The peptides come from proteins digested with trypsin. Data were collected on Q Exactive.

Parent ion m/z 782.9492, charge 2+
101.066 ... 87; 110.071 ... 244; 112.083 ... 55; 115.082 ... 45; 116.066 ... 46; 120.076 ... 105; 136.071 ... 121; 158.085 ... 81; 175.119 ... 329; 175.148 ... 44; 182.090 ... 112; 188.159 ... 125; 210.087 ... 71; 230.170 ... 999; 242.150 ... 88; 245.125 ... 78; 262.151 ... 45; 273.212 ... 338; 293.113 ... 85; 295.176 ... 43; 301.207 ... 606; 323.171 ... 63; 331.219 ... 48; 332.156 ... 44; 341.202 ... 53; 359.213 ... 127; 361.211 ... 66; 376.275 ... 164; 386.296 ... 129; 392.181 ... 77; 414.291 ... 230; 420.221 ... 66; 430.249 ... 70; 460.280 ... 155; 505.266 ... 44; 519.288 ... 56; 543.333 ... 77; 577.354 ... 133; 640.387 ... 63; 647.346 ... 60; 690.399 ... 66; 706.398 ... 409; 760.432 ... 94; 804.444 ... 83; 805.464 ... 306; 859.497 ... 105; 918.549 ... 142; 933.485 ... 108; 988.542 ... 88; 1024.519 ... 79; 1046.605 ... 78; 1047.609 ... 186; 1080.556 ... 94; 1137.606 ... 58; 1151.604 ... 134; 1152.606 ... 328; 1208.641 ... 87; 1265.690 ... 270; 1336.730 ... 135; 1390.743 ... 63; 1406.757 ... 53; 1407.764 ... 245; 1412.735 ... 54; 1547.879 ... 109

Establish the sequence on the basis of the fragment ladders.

Precursor m/z = 782.9492, charge = 2+, neutral mass = 1563.884 Da.

y series, C-terminal end first, starting from the mass of water plus a proton (19.018):
y1 175.119: +156.101 = R
y2 262.151: +87.032 = S
y4 420.221: +158.070 = a gap that could be A + S, or G + T
y5 519.288: +99.067 = V
y6 647.346: +128.058 = Q
y7 760.432: +113.086 = L/I
y8 859.497: +99.065 = V
y9 988.542: +129.045 = E
y10 1151.604: +163.062 = Y
Mass difference, last y ion to MH+: 413.29 = a gap that could be A + L/I, after taking off the terminal +229.16

b-ion ladder, read starting at the N-terminus, from a single proton (1.007):
b1 301.207: +300.200 = A with the terminal +229.16
b2 414.291: +113.084 = L/I
b3 577.354: +163.063 = Y
b4 706.398: +129.044 = E
b5 805.464: +99.066 = V
b6 918.549: +113.085 = L/I
b7 1046.605: +128.056 = Q

Reading, N- to C-terminus: (+229.16)-ALYEVLQV<gap 158.070>SR (unresolved stretches are given as masses). Leu and Ile weigh the same, so both are written L.

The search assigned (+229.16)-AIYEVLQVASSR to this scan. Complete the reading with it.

158.070 Da is AS, whose residues add up to 158.069.
The whole peptide comes to 1563.882 Da, against 1563.884 measured.

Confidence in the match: 99%
Assignments:
* 175.119 = y1
* 262.151 = y2
* 420.221 = y4
* 519.288 = y5
* 647.346 = y6
* 760.432 = y7
* 859.497 = y8
* 430.249 = y8 2+
* 988.542 = y9
* 1151.604 = y10
* 301.207 = b1
* 414.291 = b2
* 577.354 = b3
* 706.398 = b4
* 805.464 = b5
* 918.549 = b6
* 1046.605 = b7
* 245.125 = y2-NH3
* 332.156 = y3-NH3
* 273.212 = a1
* 386.296 = a2
* 242.150 = internal-LQ
* 293.113 = internal-YE
* 392.181 = internal-YEV
* 505.266 = internal-IYEV
* 230.170 = whole tag